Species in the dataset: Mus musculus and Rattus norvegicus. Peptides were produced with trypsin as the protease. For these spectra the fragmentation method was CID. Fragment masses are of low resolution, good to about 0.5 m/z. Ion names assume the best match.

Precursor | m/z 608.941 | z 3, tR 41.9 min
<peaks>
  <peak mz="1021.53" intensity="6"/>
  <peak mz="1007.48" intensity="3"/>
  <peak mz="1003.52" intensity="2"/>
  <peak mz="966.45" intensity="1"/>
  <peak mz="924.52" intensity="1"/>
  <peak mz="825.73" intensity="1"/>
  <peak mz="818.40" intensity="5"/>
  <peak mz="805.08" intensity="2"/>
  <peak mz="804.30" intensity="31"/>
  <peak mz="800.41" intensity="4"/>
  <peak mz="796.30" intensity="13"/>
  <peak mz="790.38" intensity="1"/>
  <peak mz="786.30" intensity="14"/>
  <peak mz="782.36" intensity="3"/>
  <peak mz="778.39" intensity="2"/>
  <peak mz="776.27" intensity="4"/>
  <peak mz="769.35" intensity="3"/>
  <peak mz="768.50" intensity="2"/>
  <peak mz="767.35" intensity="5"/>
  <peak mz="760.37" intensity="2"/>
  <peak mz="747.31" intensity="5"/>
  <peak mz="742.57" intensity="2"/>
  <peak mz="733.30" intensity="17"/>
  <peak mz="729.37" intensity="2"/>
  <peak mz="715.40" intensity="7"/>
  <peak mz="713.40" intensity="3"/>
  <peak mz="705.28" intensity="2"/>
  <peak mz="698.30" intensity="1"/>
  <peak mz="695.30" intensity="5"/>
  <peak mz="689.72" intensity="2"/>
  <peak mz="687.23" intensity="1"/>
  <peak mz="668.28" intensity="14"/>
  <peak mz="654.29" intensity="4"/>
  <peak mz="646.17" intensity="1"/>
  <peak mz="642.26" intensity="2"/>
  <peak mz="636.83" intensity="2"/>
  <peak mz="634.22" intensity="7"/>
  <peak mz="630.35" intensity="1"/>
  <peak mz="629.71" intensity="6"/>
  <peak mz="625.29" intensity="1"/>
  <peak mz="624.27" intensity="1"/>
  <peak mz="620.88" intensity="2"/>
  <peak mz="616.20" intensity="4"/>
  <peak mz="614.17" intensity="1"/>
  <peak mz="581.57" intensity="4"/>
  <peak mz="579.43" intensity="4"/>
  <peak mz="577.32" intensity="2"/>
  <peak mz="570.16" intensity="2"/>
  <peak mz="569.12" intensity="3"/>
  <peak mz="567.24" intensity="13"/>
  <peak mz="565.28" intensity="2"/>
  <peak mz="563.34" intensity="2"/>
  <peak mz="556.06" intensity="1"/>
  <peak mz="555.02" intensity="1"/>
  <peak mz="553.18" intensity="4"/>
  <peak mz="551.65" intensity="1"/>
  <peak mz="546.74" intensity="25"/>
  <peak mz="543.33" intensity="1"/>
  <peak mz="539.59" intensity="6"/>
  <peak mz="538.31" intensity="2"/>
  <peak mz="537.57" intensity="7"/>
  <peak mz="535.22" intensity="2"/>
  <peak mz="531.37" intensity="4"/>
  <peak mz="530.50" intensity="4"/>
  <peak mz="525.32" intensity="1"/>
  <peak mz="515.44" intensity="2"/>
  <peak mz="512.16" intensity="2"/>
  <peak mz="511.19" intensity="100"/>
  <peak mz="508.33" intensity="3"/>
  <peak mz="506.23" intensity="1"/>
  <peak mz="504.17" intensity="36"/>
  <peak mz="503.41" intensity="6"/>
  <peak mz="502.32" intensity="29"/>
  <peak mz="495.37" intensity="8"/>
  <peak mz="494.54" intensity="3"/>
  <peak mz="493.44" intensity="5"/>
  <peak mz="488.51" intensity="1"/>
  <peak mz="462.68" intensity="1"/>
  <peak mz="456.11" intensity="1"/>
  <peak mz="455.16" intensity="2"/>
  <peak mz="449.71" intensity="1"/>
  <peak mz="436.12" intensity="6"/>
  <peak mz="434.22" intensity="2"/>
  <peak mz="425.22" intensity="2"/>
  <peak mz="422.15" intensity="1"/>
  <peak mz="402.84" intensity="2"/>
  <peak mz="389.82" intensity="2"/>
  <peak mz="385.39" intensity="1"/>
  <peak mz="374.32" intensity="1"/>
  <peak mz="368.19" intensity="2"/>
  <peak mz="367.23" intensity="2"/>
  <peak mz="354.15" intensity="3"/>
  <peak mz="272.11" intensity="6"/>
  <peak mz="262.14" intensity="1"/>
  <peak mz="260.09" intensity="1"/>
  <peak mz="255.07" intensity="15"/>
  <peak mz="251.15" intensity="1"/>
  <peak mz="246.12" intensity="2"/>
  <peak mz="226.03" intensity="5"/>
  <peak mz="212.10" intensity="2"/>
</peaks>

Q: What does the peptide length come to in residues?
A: 15 residues.

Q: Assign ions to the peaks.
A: 511.19 y(8)^2, 804.30 b(7), 502.32 y(8)-H2O^2, 546.74 y(9)^2, 733.30 b(6), 786.30 b(7)-H2O, 668.28 y(5), 796.30 y(6), 567.24 y(4), 634.22 b(5), 629.71 b(11)^2, 1021.53 y(8), 436.12 y(3), 695.30 b(12)^2, 616.20 b(5)-H2O, 246.12 a(2)

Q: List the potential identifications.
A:
- C[+57.0215]IC[+57.0215]TVVAPQQTMC[+71.0371]SR: strong

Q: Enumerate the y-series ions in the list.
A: y3, y4, y5, y6, y8 and y9.